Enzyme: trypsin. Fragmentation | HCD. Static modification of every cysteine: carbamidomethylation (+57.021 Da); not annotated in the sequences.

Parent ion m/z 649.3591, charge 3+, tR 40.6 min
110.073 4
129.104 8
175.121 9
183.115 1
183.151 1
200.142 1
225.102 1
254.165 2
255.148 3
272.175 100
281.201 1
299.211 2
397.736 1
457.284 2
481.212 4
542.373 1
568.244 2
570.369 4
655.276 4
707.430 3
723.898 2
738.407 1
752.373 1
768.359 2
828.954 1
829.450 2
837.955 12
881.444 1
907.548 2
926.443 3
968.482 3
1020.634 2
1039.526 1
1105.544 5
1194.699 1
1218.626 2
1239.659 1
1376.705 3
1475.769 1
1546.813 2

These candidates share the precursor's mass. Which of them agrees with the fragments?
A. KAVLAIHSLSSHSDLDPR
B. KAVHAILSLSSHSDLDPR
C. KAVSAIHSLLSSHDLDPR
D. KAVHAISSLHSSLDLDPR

Option C. Matched b and y ion counts: 8 for A, 8 for B, 17 for C and 10 for D.

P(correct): 99%
Explained peaks: 110.073: H immonium, 175.121: y1, 183.115: b2-NH3, 200.142: b2, 225.102: int. HS, 254.165: y2-H2O, 255.148: y2-NH3, 272.175: y2, 281.201: b3-H2O, 299.211: b3, 397.736: b8++, 457.284: b5, 481.212: int. HDLD, 542.373: a6, 570.369: b6, 707.430: b7, 723.898: b14++, 752.373: y6, 828.954: b16-H2O++, 829.450: b16-NH3++, 837.955: b16++, 907.548: b9, 926.443: y8, 1020.634: b10, 1039.526: y9, 1194.699: b12, 1239.659: y11, 1376.705: y12